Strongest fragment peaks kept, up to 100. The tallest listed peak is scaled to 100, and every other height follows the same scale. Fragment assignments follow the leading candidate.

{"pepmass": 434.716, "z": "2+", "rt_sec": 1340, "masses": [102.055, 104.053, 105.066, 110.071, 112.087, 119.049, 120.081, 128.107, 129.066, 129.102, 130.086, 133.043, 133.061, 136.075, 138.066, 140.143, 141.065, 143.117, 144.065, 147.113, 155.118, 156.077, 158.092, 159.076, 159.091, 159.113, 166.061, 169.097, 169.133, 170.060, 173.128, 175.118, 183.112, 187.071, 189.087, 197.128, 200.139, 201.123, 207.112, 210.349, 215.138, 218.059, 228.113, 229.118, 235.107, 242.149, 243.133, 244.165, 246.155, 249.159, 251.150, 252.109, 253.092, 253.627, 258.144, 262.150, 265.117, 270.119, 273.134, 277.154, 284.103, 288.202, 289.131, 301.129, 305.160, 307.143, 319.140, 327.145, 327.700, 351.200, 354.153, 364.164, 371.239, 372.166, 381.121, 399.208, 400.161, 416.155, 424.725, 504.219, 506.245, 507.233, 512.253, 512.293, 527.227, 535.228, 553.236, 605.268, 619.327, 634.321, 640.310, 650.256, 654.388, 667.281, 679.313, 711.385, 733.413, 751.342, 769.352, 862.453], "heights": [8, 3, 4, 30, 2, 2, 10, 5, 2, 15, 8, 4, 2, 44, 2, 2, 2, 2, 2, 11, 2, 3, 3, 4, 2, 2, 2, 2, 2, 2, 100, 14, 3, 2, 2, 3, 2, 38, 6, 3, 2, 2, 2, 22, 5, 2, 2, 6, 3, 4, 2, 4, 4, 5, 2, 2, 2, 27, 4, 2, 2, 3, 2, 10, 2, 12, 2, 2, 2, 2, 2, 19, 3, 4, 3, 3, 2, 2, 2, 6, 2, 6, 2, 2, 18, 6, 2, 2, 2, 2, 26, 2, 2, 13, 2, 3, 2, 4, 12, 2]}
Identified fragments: y1 at 147.113, y2 at 307.143, y3 at 364.164, y4 at 527.227, y5 at 640.310, y6 at 769.352, b2 at 229.118, y1-18 at 129.102, y1-17 at 130.086, y2-18 at 289.131, y6-18 at 751.342, a2 at 201.123, int YGC[Carbamidomethyl] at 381.121, imm(E) at 102.055, imm(C(cam)) at 133.043, imm(Y) at 136.075
First choice: VELYGC[Carbamidomethyl]K - highly likely; alternatively VEIYGC[Carbamidomethyl]K - less likely
These differ only by I and L, which have the same mass.
Mods: carbamidomethylation on C6; Chemical formula: C38H61N9O12S; Theoretical neutral mass: 867.4160 Da; Intensity explained: 38%; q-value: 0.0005; Measured neutral mass: 867.417 Da

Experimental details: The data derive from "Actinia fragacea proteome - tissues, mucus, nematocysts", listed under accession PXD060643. The analysed material came from Actinia fragacea. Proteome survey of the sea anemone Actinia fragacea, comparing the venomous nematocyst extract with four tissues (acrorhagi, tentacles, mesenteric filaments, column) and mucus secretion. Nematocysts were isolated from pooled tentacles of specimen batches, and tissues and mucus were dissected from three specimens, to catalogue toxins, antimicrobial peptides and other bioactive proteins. Recorded for this sample: material: nematocysts; extract: SDT buffer protein extract, trypsin digest. The sample was digested using trypsin. The mass spectrometer was Q Exactive HF.